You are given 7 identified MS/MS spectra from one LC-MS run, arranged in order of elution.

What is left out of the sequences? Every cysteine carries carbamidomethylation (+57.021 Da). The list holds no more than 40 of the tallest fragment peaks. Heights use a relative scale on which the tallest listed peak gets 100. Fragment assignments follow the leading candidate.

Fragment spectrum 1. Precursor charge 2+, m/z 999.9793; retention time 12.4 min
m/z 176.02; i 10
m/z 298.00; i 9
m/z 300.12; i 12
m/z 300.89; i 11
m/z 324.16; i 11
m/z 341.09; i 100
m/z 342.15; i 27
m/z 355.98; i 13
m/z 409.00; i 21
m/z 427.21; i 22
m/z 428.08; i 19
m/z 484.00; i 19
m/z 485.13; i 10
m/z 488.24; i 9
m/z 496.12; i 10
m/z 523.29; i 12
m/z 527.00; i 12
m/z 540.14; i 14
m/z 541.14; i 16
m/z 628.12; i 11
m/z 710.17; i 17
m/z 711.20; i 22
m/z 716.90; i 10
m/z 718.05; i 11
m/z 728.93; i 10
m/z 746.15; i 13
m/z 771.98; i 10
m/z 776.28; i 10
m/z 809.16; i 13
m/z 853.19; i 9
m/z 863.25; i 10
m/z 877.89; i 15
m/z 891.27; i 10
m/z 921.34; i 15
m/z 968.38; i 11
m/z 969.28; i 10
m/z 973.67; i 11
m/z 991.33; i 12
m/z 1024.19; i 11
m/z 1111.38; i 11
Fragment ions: y3 +PPK = 341.09, y7 = 710.17, y8 +V = 809.16, y11 +GSA = 1024.19, y12 +S = 1111.38, y9-NH3 = 863.25, b5-H2O = 355.98, b6-H2O = 427.21, b7-H2O = 484.00, b8-H2O = 541.14, b9-H2O = 628.12
Top hit: TGSGAAGGSGGGASGSAVGNPTPPK
P(correct): 0.90
Calculated monoisotopic mass: 1997.9403 Da | Precursor mass error: +1.9 ppm | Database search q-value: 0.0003

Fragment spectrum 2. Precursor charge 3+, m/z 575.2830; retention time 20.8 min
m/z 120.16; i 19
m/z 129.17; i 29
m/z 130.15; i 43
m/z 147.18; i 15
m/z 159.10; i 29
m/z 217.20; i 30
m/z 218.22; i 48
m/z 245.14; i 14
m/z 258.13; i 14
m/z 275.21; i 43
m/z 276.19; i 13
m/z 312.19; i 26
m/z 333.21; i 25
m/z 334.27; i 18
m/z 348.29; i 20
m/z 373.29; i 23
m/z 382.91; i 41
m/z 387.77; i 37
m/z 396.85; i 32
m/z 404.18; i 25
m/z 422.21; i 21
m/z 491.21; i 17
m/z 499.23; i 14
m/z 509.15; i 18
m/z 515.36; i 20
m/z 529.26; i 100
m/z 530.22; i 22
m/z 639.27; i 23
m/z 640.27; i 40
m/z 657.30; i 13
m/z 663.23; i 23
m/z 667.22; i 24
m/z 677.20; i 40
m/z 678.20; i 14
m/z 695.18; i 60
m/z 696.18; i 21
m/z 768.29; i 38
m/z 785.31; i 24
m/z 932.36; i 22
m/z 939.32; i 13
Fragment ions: y1 +K = 147.18, y2 +A = 218.22, y3 +D = 333.21, y5 +PV = 529.26, y6 +Q = 657.30, y7 +Q = 785.31, y8 +F = 932.36, y9 2+ +P = 515.36, b2 +HH = 275.21, b3 +F = 422.21, b4 +S = 509.15, b5 +W = 695.18, b5 2+ = 348.29, b6 2+ +P = 396.85, b7 +F = 939.32, y6-H2O = 639.27, b3-H2O = 404.18, b4-H2O = 491.21, b5-H2O = 677.20, a5 = 667.22, y1-H2O or b2-H2O 2+ = 129.17, immonium F = 120.16, immonium W = 159.10, y5 iso1 = 530.22, b5-H2O iso1 = 678.20, b5 iso1 = 696.18
Top hit: HHFSWPFQQPVDAK
P(correct): 0.99
Calculated monoisotopic mass: 1722.8267 Da | Precursor mass error: +0.3 ppm | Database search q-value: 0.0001 | Source protein: Homeotic protein female sterile (fs(1)h, P13709)

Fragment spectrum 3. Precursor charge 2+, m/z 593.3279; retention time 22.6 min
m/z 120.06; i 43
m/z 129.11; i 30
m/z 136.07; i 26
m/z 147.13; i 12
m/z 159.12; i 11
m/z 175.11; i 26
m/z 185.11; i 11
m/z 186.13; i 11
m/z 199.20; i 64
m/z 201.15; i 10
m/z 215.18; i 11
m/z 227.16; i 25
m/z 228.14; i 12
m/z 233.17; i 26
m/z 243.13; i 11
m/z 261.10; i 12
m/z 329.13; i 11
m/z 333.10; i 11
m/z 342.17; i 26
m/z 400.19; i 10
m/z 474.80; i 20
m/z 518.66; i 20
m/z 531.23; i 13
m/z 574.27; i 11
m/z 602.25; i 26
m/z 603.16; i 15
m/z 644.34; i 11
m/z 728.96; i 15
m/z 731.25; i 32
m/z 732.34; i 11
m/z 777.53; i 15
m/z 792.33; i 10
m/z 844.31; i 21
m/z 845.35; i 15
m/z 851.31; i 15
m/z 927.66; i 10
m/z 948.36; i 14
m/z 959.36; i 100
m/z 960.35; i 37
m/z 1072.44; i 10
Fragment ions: y1 +R = 175.11, y4 +NIE = 531.23, y5 +A = 602.25, y6 +E = 731.25, y7 +L = 844.31, y8 +D = 959.36, y9 +I = 1072.44, b2 +II = 227.16, b3 +D = 342.17, y3-NH3 = 400.19, a2 = 199.20, y6 iso1 = 732.34, y7 iso1 = 845.35, y8 iso1 = 960.35
Top hit: IIDLEANIER
P(correct): 0.99
Calculated monoisotopic mass: 1184.6401 Da | Precursor mass error: +1.0 ppm | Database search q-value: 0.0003 | Source protein: Toutatis, isoform E (tou, A8DYA3)

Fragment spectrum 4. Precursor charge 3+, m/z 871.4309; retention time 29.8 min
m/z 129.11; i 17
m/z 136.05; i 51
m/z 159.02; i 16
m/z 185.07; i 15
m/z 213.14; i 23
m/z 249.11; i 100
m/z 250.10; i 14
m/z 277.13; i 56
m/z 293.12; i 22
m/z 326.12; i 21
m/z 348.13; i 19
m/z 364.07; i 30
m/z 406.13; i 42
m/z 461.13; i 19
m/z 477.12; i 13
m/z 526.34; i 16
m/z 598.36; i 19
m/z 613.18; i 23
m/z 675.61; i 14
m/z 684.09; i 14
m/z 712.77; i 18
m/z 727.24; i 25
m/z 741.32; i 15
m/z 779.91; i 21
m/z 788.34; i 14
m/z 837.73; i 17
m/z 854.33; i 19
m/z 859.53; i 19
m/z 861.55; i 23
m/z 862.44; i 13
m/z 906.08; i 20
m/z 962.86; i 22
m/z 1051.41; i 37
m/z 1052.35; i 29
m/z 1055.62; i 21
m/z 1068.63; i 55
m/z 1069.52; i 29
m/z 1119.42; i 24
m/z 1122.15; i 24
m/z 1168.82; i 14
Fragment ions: y3 +SNK = 348.13, y4 +I = 461.13, y6 +HE = 727.24, y6 2+ = 364.07, y9 +PVQ = 1051.41, y9 2+ = 526.34, y15 2+ = 906.08, y16 2+ +I = 962.86, y18 2+ +PD = 1068.63, y18 3+ = 712.77, y20 2+ +EA = 1168.82, b2 +IY = 277.13, b3 +E = 406.13, b4 +A = 477.12, y1-H2O = 129.11, a2 = 249.11, immonium Y = 136.05, immonium W = 159.02, y9 iso1 = 1052.35
Top hit: IYEAPDIMNLSQWPVQHEISNK
P(correct): 0.90
Calculated monoisotopic mass: 2611.2741 Da | Precursor mass error: -1.2 ppm | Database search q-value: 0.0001 | Source protein: Nucleoporin seh1 (Nup44A, Q7K2X8)

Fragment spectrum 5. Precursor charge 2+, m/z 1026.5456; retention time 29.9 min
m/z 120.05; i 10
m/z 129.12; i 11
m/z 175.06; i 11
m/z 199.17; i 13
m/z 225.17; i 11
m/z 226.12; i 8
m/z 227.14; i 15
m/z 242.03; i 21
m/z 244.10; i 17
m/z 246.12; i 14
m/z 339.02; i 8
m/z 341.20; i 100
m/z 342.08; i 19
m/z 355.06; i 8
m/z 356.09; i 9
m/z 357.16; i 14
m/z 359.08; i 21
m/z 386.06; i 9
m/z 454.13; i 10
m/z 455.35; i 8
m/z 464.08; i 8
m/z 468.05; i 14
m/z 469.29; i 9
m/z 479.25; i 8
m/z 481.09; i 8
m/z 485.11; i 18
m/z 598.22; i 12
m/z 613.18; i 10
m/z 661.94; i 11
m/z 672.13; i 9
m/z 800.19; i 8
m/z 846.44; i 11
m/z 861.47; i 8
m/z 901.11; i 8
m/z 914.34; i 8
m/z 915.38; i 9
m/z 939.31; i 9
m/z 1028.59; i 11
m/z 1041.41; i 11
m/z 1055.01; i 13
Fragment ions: y2 +PK = 244.10, y3 +P = 341.20, y4 +I = 454.13, y8 = 939.31, b2 +IQ = 242.03, b3 +N = 356.09, b4 +E = 485.11, b5 +L = 598.22, b7 +SD = 800.19, y2-NH3 = 227.14, b3-NH3 = 339.02, b4-NH3 = 468.05
Top hit: IQNELSDIVTEEVQIPPK
P(correct): 0.99
Calculated monoisotopic mass: 2051.0787 Da | Precursor mass error: -1.0 ppm | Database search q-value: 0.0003 | Source protein: Drosophila dodeca-satellite protein 1 (Dp1, Q9U982)

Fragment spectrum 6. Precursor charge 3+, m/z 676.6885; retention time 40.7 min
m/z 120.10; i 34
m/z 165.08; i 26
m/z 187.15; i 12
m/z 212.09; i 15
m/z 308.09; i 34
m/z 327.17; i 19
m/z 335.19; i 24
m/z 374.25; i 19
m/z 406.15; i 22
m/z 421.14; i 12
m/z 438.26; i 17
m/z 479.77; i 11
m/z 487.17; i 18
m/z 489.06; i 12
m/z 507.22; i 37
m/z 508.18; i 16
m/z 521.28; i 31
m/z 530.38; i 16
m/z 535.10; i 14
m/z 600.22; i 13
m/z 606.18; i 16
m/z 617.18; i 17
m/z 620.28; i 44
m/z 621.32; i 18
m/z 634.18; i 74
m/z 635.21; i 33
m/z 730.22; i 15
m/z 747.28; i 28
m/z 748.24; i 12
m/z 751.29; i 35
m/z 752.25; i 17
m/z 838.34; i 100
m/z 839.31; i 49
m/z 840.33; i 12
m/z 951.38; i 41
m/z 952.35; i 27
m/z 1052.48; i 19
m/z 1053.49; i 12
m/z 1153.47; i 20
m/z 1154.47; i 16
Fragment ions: y3 +STK = 335.19, y4 +A = 406.15, y5 +T = 507.22, y6 +L = 620.28, y7 +M = 751.29, y8 +S = 838.34, y9 +L = 951.38, y10 +T = 1052.48, y11 +T = 1153.47, b2 +FC = 308.09, b3 +L = 421.14, b4 +N = 535.10, b5 +V = 634.18, b6 +I = 747.28, b6 2+ = 374.25, b7 2+ +Q = 438.26, b5-NH3 = 617.18, b6-NH3 = 730.22, b9-H2O 2+ = 530.38, a5 = 606.18, immonium F = 120.10, y5 iso1 = 508.18, y6 iso1 = 621.32, b5 iso1 = 635.21, b6 iso1 = 748.24, y7 iso1 = 752.25, y8 iso1 = 839.31, y9 iso1 = 952.35, y10 iso1 = 1053.49, y11 iso1 = 1154.47
Top hit: FCLNVIQTTLSMLTASTK
P(correct): 0.99
Calculated monoisotopic mass: 2027.0431 Da | Precursor mass error: +0.3 ppm | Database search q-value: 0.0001 | Source protein: Integrator complex subunit 2 (IntS2, Q9VX31)

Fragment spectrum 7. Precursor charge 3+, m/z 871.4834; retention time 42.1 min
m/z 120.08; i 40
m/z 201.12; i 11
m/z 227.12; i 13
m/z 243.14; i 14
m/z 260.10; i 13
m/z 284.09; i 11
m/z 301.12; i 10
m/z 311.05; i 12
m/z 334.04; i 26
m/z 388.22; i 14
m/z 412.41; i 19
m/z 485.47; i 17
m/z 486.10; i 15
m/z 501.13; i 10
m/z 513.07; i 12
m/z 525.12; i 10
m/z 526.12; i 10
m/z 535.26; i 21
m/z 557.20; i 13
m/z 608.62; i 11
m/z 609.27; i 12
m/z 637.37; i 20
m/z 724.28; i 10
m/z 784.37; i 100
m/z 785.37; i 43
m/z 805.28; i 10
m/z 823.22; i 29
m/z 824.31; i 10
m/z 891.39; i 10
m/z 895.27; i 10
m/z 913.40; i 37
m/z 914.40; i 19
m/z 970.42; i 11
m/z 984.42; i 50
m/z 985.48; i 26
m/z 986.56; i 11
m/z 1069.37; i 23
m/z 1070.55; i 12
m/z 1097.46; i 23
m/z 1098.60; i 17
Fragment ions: y2 +LK = 260.10, y3 +Q = 388.22, y4 +L = 501.13, y7 +PSV = 784.37, y8 +E = 913.40, y9 +A = 984.42, y10 +L = 1097.46, b5 = 513.07, b7 +PN = 724.28, b8 +V = 823.22, b9 +F = 970.42, b10 +V = 1069.37, b12 2+ +FG = 637.37, b8-H2O = 805.28, y16 2+ or y8-H2O = 895.27, immonium F = 120.08, y7 iso1 = 785.37, b8 iso1 = 824.31, y8 iso1 = 914.40, y9 iso1 = 985.48, b10 iso1 = 1070.55, y10 iso1 = 1098.60
Top hit: QALEAPNVFVFGELLAEPSVLQLK
P(correct): 0.99
Calculated monoisotopic mass: 2611.4261 Da | Precursor mass error: +0.9 ppm | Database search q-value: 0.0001 | Source protein: COP9 signalosome complex subunit 7 (CSN7, Q9V4S8)

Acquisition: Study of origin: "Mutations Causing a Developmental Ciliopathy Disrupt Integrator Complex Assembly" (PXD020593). Species in the dataset: Drosophila melanogaster and Homo sapiens. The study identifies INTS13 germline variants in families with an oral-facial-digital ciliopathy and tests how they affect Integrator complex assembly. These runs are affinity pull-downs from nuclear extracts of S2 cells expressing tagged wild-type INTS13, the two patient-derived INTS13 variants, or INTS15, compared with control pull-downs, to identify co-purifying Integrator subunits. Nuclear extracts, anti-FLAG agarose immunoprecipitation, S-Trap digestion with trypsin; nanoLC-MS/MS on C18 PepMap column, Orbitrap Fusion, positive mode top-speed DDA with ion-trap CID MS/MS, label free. Experimental condition: strain: S2. Enzyme used for proteolysis: trypsin. The spectra were recorded on Orbitrap Fusion. Fragment tolerance: 0.5 m/z.